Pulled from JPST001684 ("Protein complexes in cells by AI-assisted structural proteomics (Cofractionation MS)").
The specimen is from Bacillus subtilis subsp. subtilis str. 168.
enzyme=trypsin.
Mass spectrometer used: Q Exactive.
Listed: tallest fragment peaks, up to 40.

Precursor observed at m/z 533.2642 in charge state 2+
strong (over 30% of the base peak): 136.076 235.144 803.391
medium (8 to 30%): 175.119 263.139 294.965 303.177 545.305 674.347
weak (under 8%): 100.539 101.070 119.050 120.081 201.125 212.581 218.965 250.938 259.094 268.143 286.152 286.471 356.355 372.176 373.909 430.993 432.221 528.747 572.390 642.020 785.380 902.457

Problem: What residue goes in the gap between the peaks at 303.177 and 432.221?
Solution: The residue mass of glutamate (E) is 129.043, which matches the gap of 129.044.

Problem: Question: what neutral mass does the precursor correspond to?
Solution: By the relation M = (m/z − 1.00728) × 2, M is 1064.514 Da.

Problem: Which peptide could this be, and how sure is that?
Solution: YVEEIEQR 99%

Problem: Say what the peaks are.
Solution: y1 (175.119), y2 (303.177), y3 (432.221), y4 (545.305), y5 (674.347), y6 (803.391), y7 (902.457), b2 (263.139), y2-NH3 (286.152), y6-H2O (785.380), a2 (235.144), internal EE (259.094), internal EEI (372.176), imm(Q) (101.070), imm(Y) (136.076)